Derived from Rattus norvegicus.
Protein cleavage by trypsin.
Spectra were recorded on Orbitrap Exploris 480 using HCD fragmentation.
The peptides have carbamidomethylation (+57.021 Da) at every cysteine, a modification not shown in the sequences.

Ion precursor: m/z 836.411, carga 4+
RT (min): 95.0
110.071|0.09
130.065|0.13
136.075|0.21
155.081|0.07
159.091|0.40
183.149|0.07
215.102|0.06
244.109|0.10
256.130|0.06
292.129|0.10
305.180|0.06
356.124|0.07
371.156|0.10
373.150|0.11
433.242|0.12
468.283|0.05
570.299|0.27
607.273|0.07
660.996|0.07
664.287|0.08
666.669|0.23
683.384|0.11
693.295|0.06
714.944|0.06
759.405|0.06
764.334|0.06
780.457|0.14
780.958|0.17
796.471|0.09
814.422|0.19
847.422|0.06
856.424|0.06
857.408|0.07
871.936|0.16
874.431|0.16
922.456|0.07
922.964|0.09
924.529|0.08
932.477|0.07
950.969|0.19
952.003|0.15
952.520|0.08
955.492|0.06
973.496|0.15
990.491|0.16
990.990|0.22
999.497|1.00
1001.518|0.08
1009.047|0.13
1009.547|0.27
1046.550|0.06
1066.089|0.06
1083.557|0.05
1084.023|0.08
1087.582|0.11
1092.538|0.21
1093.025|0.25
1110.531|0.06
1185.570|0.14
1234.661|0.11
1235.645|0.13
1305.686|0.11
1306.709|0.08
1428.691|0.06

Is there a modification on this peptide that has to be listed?
Yes. The peptide carries the following: deamidation on N16.

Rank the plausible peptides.
VDYQTGPIVWGEPGTN[Deamidated]GQHAFYQLIHQGTK, 0.98

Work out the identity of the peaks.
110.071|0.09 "H immonium"
130.065|0.13 "?"
136.075|0.21 "Y immonium"
155.081|0.07 "int. GP"
159.091|0.40 "W immonium"
183.149|0.07 "?"
215.102|0.06 "b2"
244.109|0.10 "int. WG"
256.130|0.06 "int. TGP"
292.129|0.10 "int. YQ"
305.180|0.06 "y3"
356.124|0.07 "?"
371.156|0.10 "int. PGTN[Deamidated]"
373.150|0.11 "int. WGE"
433.242|0.12 "y4"
468.283|0.05 "?"
570.299|0.27 "y5"
607.273|0.07 "b5"
660.996|0.07 "?"
664.287|0.08 "b6"
666.669|0.23 "y18(3+)"
683.384|0.11 "y6"
693.295|0.06 "?"
714.944|0.06 "?"
759.405|0.06 "?"
764.334|0.06 "?"
780.457|0.14 "?"
780.958|0.17 "?"
796.471|0.09 "y7"
814.422|0.19 "y14(2+)"
847.422|0.06 "?"
856.424|0.06 "b8-18"
857.408|0.07 "b8-17"
871.936|0.16 "y15(2+)"
874.431|0.16 "b8"
922.456|0.07 "y16(2+)"
922.964|0.09 "y16(2+) M+1"
924.529|0.08 "y8"
932.477|0.07 "?"
950.969|0.19 "y17(2+)"
952.003|0.15 "?"
952.520|0.08 "?"
955.492|0.06 "b9-18"
973.496|0.15 "b9"
990.491|0.16 "y18-18(2+)"
990.990|0.22 "y18-17(2+)"
999.497|1.00 "y18(2+)"
1001.518|0.08 "?"
1009.047|0.13 "?"
1009.547|0.27 "?"
1046.550|0.06 "?"
1066.089|0.06 "?"
1083.557|0.05 "?"
1084.023|0.08 "y20-17(2+)"
1087.582|0.11 "y9"
1092.538|0.21 "y20(2+)"
1093.025|0.25 "?"
1110.531|0.06 "?"
1185.570|0.14 "y21(2+)"
1234.661|0.11 "y10"
1235.645|0.13 "?"
1305.686|0.11 "y11"
1306.709|0.08 "?"
1428.691|0.06 "?"

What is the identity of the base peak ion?
m/z 999.497 is labelled y18(2+), which refers to the last 18 residues (PGTNGQHAFYQLIHQGTK), charge 2+.

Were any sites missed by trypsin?
Zero.

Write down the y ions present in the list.
y3, y4, y5, y6, y7, y8, y9, y10, y11, y14, y15, y16, y17, y18, y20 and y21.